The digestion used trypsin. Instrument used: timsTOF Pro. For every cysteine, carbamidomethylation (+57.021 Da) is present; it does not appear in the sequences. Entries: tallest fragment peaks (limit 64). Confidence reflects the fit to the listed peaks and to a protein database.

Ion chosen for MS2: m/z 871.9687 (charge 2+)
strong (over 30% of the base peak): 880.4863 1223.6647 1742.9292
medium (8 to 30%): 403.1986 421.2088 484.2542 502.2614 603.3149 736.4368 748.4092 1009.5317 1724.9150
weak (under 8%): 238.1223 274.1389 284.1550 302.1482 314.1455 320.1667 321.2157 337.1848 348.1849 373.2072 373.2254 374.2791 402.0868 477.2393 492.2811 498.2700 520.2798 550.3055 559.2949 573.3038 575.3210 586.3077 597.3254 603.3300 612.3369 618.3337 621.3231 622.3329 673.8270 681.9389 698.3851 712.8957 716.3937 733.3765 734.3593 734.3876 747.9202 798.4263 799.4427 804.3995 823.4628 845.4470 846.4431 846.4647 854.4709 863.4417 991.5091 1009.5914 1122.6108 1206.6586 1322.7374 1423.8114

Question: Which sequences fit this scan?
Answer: FTATVTIEGSPEHILK, probability 0.99

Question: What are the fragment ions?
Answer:
TAT internal 274.1389
b3-H2O 302.1482
b3 320.1667
TATV internal 373.2072
b4-H2O 403.1986
b4 421.2088
a5 492.2811
b5-H2O 502.2614
b5 520.2798
b6-H2O 603.3149
y11-H2O^2 603.3300
y11^2 612.3369
b6 621.3231
b7-H2O 716.3937
b14-H2O^2 733.3765
y6 736.4368
y14^2 747.9202
y15^2 798.4263
y7 823.4628
b8-H2O 845.4470
b8 863.4417
y8 880.4863
y9-H2O 991.5091
y9 1009.5317
y10 1122.6108
y11-NH3 1206.6586
y11 1223.6647
y12 1322.7374
precursor 1742.9292

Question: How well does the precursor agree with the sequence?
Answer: The error is -1.3 ppm, given a calculated m/z of 871.9698.

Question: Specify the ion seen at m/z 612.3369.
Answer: m/z 612.3369 corresponds to y11^2, i.e. the last 11 residues (TIEGSPEHILK), charge 2+.

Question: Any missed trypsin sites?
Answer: No missed cleavages.